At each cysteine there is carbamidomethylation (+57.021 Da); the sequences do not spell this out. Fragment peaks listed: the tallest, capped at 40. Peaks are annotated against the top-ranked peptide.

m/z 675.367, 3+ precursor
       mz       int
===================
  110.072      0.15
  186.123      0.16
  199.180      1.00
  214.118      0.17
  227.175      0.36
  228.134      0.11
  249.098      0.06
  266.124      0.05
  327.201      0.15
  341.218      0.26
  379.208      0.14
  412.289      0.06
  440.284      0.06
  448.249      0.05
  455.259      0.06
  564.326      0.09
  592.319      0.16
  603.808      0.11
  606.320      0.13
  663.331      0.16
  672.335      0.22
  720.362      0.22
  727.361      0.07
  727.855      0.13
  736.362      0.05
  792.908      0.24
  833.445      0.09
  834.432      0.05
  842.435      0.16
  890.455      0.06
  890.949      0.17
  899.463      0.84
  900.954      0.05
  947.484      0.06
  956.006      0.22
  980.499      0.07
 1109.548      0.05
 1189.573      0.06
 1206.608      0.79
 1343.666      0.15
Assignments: 110.07 imm H | 186.12 int. NV-CO | 199.18 a2 | 214.12 int. NV | 227.18 b2 | 228.13 int. LN | 266.12 int. QH | 327.20 int. LNV | 341.22 b3 | 379.21 int. LQH | 412.29 a4 | 440.28 b4 | 448.25 y4 | 455.26 int. NVLQ | 603.81 y11²⁺ | 606.32 y6 | 663.33 y12-H2O²⁺ | 672.34 y12²⁺ | 720.36 y7 | 727.36 y13-H2O²⁺ | 727.86 y13-NH3²⁺ | 736.36 y13²⁺ | 792.91 y14²⁺ | 833.45 y8 | 842.44 y15²⁺ | 890.46 y16-H2O²⁺ | 890.95 y16-NH3²⁺ | 899.46 y16²⁺ | 947.48 y17-NH3²⁺ | 956.01 y17²⁺ | 1109.55 y10 | 1189.57 y11-NH3 | 1206.61 y11 | 1343.67 y12
Hits: {"ILNVLQHPEFLNGTATTR": "99%"}
Explained intensity: 93% | Bond coverage: 12 of 17 | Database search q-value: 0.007 | From protein: pyruvate carboxylase (BN1205_032410, V4YQK1) | Taxon: Toxoplasma gondii | Precursor neutral mass: 2023.079 Da | Termini: one end was not made by the enzyme | Stretches of unproven order: E9-F10, G13-T14, A15-R18

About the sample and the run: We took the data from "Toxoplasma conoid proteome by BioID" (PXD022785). Origin (species): Toxoplasma gondii RH. Experimental condition: strain: RH Δku80 TATi; material: tachyzoites; treatment: biotin; dose: 150 µM; time: 24 h; medium: ED1 medium in human foreskin fibroblasts; extract: streptavidin pulldown. Proteins were digested with trypsin. Run on Q Exactive.